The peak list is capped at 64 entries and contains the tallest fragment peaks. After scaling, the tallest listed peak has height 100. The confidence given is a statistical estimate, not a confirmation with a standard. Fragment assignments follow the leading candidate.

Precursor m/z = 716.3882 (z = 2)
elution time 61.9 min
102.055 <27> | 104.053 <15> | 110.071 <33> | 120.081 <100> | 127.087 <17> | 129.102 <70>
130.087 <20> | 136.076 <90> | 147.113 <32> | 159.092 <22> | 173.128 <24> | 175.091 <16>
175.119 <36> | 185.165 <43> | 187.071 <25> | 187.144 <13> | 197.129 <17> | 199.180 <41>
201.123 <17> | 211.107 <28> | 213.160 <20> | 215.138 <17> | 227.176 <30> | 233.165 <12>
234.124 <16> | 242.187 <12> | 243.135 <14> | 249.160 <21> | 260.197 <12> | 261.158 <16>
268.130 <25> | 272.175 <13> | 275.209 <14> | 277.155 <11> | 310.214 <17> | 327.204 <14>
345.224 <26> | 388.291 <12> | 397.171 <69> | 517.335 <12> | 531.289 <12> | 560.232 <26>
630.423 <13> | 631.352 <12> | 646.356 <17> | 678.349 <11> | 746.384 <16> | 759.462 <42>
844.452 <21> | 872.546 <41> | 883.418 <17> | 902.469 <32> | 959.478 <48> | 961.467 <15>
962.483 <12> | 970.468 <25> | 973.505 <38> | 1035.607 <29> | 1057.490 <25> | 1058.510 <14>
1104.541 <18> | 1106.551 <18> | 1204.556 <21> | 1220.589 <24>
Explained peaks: 175.119 y1, 631.352 y5, 746.384 y6, 902.469 y8, 973.505 y9, 1104.541 y10, 215.138 b2, 197.129 b2-H2O, 310.214 b3-H2O, 187.144 a2, 104.053 M immonium
Possible peptides:
1. LTLMAGVDQSQLR - strong, 90%
PTMs: none | Molecular formula: C60H106N18O20S | Calculated mass: 1430.7551 Da | Error: +4.7 ppm | Backbone bonds with an ion: 7 of 12 | Measured neutral mass: 1430.762 Da | Residues whose order the peaks leave open: L1-T2, G6-V7, Q9-L12

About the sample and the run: The sample comes from Maribacter sp. MAR_2009_72. Digestion protease: trypsin. Which instrument and fragmentation? Q Exactive HF and HCD.